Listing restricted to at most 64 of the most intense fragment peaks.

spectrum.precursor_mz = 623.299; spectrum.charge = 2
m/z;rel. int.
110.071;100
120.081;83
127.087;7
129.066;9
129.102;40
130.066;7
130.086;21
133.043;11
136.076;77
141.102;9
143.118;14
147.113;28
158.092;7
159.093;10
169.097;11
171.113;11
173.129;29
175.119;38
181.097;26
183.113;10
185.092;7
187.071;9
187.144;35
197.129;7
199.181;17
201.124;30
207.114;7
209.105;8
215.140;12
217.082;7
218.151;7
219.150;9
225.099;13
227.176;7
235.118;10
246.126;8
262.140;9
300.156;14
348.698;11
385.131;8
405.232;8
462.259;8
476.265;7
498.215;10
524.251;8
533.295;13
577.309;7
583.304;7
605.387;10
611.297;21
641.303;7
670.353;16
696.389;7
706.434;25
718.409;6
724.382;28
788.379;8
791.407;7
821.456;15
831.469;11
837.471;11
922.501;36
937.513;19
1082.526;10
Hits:
1) YC[+57.0215]TDTGLLFR (confident, 99%)
Formula: C55H84N14O17S
Monoisotopic mass: 1244.5860 Da
Share of listed intensity explained: 29%
Bond coverage: 6 of 9
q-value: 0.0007
Organism: Oryctolagus cuniculus
Precursor neutral mass: 1244.583 Da
Order not fixed by the main ion series: G6-F9
What each peak is:
mz,ion
120.08,imm(F)
136.08,imm(Y)
175.12,y1
922.50,y8
706.43,y6
821.46,y7
133.04,imm(C(cam))
1082.53,y9
605.39,y5
158.09,y1-NH3
Likely interfering peptide: LLSHC[+57.0215]LLVTLANHHPSEFTPAVHASLDK [z=5] - y1 147.11, b2 227.18, y2 262.14, y4 462.26, y5 533.30, b5 611.30, y6 670.35, b6 724.38, b7 837.47, y9 937.51

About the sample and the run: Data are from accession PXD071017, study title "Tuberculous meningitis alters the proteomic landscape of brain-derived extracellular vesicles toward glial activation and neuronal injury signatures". Sample from Oryctolagus cuniculus. Recorded for this sample: material: brain-derived extracellular vesicles. Proteolytic enzyme: trypsin. Mass spectrometer: Orbitrap Exploris 240.